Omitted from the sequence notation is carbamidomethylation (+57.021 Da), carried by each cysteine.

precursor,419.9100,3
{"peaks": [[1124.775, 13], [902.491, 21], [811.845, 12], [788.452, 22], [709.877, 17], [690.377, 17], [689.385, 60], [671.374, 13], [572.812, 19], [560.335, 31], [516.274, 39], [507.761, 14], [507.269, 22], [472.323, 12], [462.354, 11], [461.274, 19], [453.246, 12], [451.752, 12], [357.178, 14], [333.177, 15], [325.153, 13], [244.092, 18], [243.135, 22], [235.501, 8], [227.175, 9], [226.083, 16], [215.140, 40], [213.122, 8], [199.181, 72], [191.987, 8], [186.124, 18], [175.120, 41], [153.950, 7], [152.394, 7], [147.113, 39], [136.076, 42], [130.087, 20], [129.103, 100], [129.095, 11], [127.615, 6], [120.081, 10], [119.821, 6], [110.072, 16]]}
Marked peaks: 129.103 is y1-H2O, 199.181 is a2, 689.385 is y6, 215.140 is internal-LE-CO, 147.113 is y1, 516.274 is y9++, 560.335 is y5, 507.269 is y9-H2O++, 788.452 is y7, 243.135 is internal-LE, 902.491 is y8, 130.087 is y1-NH3, 572.812 is y10++, 461.274 is y4, 186.124 is internal-KG, 244.092 is internal-EN, 226.083 is internal-EN-H2O, 333.177 is y3, 507.761 is y9-NH3++, 357.178 is internal-LEN, 671.374 is y6-H2O, 451.752 is y8++, 227.175 is b2
Leading candidate: ILENVEVKGEK
P(correct): 0.90
Mods: none
Elemental formula: C55H96N14O19
Calculated monoisotopic mass: 1256.6976 Da
Intensity explained: 70%
Protein's organism: Homo sapiens
Neutral mass: 1256.708 Da

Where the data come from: Sample organism: Homo sapiens. The protease here was trypsin. Note that fragmentation was by HCD.